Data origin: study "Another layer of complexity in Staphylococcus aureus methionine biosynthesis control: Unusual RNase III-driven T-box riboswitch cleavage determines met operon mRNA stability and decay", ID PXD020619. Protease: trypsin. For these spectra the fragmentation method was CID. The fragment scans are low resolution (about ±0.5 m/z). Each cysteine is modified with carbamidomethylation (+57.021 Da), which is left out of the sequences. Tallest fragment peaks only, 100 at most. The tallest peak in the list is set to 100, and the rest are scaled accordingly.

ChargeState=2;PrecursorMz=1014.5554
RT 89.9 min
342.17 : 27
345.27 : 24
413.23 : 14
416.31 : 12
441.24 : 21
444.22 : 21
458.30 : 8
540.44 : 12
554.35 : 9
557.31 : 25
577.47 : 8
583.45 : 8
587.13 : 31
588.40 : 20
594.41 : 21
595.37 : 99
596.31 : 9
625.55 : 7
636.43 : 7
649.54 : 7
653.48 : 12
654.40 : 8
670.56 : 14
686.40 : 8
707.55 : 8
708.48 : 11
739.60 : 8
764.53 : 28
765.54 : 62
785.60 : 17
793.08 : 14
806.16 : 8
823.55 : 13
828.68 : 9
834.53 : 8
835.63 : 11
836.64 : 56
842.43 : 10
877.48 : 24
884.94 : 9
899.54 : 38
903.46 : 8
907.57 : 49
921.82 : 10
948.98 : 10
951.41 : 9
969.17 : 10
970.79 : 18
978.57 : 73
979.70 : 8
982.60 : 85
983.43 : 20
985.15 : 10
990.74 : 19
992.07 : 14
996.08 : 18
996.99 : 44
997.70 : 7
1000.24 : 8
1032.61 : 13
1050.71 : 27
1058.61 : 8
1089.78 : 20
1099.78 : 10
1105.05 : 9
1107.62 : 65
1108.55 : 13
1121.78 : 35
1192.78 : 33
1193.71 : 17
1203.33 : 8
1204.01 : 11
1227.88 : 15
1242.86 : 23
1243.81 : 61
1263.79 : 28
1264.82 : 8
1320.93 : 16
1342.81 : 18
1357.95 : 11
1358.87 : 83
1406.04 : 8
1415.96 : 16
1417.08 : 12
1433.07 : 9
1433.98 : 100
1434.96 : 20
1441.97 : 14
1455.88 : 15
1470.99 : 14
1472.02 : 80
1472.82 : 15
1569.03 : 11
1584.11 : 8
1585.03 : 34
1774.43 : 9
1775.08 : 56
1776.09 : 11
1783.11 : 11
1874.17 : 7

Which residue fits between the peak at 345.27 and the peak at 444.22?
With a residue mass of 99.07, valine (V) matches the gap of 98.95.

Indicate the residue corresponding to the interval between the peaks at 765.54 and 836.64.
Spacing 71.10 -> alanine (A), residue mass 71.04.

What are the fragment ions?
345.27 -> b3 | 416.31 -> a4 | 444.22 -> b4 | 540.44 -> b5-NH3 | 554.35 -> y11^2 | 557.31 -> b5 | 577.47 -> y5-H2O | 595.37 -> y5 | 596.31 -> y5 isotope | 653.48 -> b6-NH3 | 670.56 -> b6 | 708.48 -> y6 | 765.54 -> y7 | 785.60 -> b7 | 793.08 -> y15^2 | 836.64 -> y8 | 899.54 -> y17^2 | 907.57 -> y9 | 978.57 -> y10 | 979.70 -> y10 isotope | 1032.61 -> b9-H2O | 1050.71 -> b9 | 1107.62 -> y11 | 1108.55 -> y11 isotope | 1121.78 -> b10 | 1192.78 -> b11 | 1193.71 -> b11 isotope | 1243.81 -> y12 | 1263.79 -> b12 | 1264.82 -> b12 isotope | 1320.93 -> b13 | 1358.87 -> y13 | 1406.04 -> a14 | 1415.96 -> b14-H2O | 1417.08 -> b14-H2O isotope | 1433.98 -> b14 | 1434.96 -> b14 isotope | 1472.02 -> y14 | 1472.82 -> y14 isotope | 1585.03 -> y15 | 1775.08 -> b17 | 1776.09 -> b17 isotope | 1874.17 -> b18

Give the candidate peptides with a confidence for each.
MVNVILDK[Label:13C(6)15N(2)]EAAAGLPEDVK[Label:13C(6)15N(2)]
Estimated probability: 0.99
Lower-ranked matches: nothing close

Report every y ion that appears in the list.
y5, y6, y7, y8, y9, y10, y11, y12, y13, y14, y15 and y17.

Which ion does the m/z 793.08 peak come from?
m/z 793.08 is assigned as y15^2, that is, the last 15 residues (ILDKEAAAGLPEDVK), charge 2+.